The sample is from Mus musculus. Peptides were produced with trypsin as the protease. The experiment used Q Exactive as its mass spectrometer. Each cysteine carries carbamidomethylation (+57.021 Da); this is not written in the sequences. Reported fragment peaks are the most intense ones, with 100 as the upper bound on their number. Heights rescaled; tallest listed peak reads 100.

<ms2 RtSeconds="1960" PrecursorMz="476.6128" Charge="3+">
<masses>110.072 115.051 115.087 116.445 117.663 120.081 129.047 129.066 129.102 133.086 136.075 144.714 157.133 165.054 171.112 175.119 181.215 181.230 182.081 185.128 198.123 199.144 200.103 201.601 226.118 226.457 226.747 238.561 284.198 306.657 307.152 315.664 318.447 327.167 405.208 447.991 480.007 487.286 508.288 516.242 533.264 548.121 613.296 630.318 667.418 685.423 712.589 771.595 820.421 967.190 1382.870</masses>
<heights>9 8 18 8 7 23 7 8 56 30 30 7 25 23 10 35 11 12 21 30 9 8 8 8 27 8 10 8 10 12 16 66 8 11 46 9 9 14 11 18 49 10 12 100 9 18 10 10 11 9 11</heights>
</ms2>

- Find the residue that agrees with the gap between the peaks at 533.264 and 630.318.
  Taking the difference yields 97.054, in agreement with proline (P), residue mass 97.053.

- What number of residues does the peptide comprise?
  Residue count: 13.

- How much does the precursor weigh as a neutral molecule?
  Neutral mass: 1426.817 Da; formula: (m/z − 1.00728) × 3.

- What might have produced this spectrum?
  VVKITSGIPQTER
Est. probability: 99%
Alternative assignments: n/a

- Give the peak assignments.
  y5 = 630.32, y5++ = 315.66, y4 = 533.26, y3 = 405.21, y1 = 175.12, int. PQ = 226.12, y4-NH3 = 516.24, b7 = 685.42, y5-NH3++ = 307.15, y5-NH3 = 613.30, y5-H2O++ = 306.66, int. PQT = 327.17, int. GI = 171.11, b7-H2O = 667.42, int. PQ-CO = 198.12, b2 = 199.14

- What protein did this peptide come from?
  SAP domain-containing ribonucleoprotein (Sarnp, Q9D1J3), residues 90 to 102.

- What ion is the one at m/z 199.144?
  m/z 199.144 = b2; the first 2 residues (VV), charge 1+.

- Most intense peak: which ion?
  The signal at m/z 630.318 is annotated y5: the last 5 residues (PQTER), charge 1+.